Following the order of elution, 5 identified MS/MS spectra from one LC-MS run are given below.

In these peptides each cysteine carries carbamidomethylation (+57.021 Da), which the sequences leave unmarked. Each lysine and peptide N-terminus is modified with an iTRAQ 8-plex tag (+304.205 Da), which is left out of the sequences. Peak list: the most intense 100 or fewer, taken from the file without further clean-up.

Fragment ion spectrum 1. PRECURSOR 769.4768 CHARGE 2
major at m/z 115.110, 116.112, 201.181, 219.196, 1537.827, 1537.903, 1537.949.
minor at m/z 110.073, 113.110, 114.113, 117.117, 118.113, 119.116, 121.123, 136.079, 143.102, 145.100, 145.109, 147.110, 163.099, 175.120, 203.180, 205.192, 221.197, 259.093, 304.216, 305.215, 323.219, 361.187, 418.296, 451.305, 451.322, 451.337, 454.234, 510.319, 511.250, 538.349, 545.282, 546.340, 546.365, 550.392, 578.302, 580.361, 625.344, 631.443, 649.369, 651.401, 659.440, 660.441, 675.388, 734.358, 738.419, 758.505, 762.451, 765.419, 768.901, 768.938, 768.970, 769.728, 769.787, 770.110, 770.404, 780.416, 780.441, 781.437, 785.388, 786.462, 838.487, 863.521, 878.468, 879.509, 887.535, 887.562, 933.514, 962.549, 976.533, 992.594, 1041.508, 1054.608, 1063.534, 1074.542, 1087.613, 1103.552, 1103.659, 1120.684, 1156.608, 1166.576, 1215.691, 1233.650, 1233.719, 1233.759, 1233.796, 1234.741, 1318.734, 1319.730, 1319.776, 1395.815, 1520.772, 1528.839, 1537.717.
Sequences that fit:
1. LQLVEAEK (prob. 0.90)
Mods: only the fixed ones | Calculated monoisotopic mass: 1536.9337 Da | Order not fixed by the main ion series: none
Ions assigned:
113.11 → reporter
114.11 → reporter
115.11 → reporter
116.11 → reporter
117.12 → reporter
118.11 → reporter
119.12 → reporter
121.12 → reporter
305.22 → whole tag
418.30 → b1
451.32 → y1
546.37 → b2
580.36 → y2
631.44 → a3
651.40 → y3
659.44 → b3
660.44 → b3 iso1
758.51 → b4
780.44 → y4
879.51 → y5
887.56 → b5
992.59 → y6
1087.61 → b7
1537.95 → parent

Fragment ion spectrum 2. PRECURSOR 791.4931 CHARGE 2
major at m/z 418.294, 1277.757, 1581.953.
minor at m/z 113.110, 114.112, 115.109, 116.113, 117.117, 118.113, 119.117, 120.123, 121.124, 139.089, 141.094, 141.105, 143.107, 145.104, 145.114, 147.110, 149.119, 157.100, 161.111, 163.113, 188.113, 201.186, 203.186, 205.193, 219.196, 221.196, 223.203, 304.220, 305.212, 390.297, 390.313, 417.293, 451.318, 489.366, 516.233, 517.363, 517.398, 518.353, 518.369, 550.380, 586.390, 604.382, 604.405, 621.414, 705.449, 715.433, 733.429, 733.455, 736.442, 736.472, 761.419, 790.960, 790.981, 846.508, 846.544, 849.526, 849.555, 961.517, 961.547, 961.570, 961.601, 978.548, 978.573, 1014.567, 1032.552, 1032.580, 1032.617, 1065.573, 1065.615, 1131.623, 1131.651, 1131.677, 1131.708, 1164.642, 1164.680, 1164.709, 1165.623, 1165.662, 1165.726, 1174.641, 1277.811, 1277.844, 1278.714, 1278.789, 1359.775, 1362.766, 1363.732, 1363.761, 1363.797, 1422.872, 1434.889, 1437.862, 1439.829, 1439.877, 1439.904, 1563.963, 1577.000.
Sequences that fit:
1. LVSEIDAVK (prob. 0.99)
Mods: only the fixed ones | Calculated monoisotopic mass: 1580.9599 Da | Source protein: Stress-response A/B barrel domain-containing protein (Ahy_A08g039458, A0A444Y7G3) | Taxon: Arachis hypogaea | Order not fixed by the main ion series: none
Ions assigned:
113.11 → reporter
114.11 → reporter
115.11 → reporter
116.11 → reporter
117.12 → reporter
118.11 → reporter
119.12 → reporter
305.21 → whole tag
390.30 → a1
418.29 → b1
451.32 → y1
489.37 → a2
517.36 → b2
518.37 → b2 iso1
550.38 → y2
586.39 → b3-H2O
604.41 → b3
621.41 → y3
715.43 → b4-H2O
733.43 → b4
736.44 → y4
846.51 → b5
849.53 → y5
961.55 → b6
978.57 → y6
1014.57 → b7-H2O
1032.58 → b7
1065.62 → y7
1131.65 → b8
1164.68 → y8
1581.95 → parent

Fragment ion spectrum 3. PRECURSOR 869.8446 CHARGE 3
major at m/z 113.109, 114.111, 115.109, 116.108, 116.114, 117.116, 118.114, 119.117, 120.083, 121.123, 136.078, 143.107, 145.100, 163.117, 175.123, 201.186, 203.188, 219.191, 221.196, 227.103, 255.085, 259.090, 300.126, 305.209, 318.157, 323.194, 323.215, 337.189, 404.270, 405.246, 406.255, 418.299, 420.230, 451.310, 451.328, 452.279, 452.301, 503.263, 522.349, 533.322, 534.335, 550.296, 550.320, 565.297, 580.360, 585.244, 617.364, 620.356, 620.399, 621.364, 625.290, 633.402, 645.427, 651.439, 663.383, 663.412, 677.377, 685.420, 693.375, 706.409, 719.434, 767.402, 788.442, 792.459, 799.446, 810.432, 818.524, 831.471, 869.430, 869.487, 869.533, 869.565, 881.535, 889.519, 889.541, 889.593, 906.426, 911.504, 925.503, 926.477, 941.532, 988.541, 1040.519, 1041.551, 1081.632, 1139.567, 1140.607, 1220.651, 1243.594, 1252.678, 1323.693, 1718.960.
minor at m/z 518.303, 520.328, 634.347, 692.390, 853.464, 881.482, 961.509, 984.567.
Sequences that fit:
1. FPAVVAPPAATTVSLTESIK (prob. 0.99)
Mods: only the fixed ones | Calculated monoisotopic mass: 2606.5145 Da | Order not fixed by the main ion series: P2-V4, P7-V13, S14-L15, T16-E17, S18-I19
Ions assigned:
113.11 → reporter
114.11 → reporter
115.11 → reporter
116.11 → reporter
116.11 → reporter
117.12 → reporter
118.11 → reporter
119.12 → reporter
305.21 → whole tag
451.31 → y1
452.28 → b1
651.44 → y3
719.43 → b4
818.52 → b5
881.54 → y5
889.54 → b6
1081.63 → y7
1718.96 → y14

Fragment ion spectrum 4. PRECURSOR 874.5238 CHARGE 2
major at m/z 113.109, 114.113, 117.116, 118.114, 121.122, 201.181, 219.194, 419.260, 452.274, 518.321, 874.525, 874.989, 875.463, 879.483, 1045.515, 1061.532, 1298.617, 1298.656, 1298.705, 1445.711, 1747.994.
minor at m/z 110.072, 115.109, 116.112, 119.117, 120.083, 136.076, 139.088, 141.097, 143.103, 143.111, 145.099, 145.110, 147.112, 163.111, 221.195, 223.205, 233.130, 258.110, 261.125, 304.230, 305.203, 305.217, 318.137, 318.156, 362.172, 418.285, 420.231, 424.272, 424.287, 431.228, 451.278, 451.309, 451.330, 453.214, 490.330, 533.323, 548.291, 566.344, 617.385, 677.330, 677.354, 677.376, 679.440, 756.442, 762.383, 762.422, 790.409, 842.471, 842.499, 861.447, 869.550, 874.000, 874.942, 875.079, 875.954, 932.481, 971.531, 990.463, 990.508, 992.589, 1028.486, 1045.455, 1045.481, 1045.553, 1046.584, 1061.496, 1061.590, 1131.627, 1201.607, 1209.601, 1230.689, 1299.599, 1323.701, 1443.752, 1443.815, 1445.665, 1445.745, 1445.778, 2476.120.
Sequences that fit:
1. NVVFDIFTGK (prob. 0.90)
Mods: only the fixed ones | Calculated monoisotopic mass: 1747.0130 Da | Order not fixed by the main ion series: F4-D5, F7-G9
Ions assigned:
113.11 → reporter
114.11 → reporter
115.11 → reporter
116.11 → reporter
117.12 → reporter
118.11 → reporter
119.12 → reporter
121.12 → reporter
419.26 → b1
451.31 → y1
490.33 → a2
518.32 → b2
617.39 → b3
756.44 → y4
869.55 → y5
879.48 → b5
992.59 → b6
1131.63 → y7
1230.69 → y8

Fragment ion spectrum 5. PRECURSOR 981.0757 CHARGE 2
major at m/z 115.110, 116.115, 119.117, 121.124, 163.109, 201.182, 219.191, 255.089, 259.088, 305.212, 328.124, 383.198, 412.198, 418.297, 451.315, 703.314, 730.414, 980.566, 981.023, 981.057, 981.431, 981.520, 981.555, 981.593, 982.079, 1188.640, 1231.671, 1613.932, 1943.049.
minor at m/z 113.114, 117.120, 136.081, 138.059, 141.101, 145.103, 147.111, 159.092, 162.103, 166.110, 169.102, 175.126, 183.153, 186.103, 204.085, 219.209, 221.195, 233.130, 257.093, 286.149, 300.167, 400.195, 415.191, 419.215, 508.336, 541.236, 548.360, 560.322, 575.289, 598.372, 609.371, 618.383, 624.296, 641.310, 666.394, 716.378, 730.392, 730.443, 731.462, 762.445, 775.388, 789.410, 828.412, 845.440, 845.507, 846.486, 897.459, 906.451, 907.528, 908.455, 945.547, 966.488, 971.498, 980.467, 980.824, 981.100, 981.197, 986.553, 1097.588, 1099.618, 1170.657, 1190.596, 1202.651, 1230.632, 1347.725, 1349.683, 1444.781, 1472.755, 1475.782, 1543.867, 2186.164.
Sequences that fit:
1. IAELNSAIDGVSAQLR (prob. 0.90)
Mods: only the fixed ones | Calculated monoisotopic mass: 1960.0896 Da | Source protein: Uncharacterized protein (Ahy_Scaffold1g107231, A0A444WUZ7) | Taxon: Arachis hypogaea | Order not fixed by the main ion series: E3-L4, N5-I8, G10-R16
Ions assigned:
113.11 → reporter
115.11 → reporter
116.12 → reporter
117.12 → reporter
119.12 → reporter
305.21 → whole tag
418.30 → b1
730.41 → y7
731.46 → b4
828.41 → y8-NH3
845.44 → y8
1099.62 → b8-NH3
1230.63 → y12
1231.67 → b9
1472.76 → y14

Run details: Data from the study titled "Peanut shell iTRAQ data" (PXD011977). The biological source of the sample is Arachis hypogaea. Digested with trypsin. Spectra were acquired on TripleTOF 5600.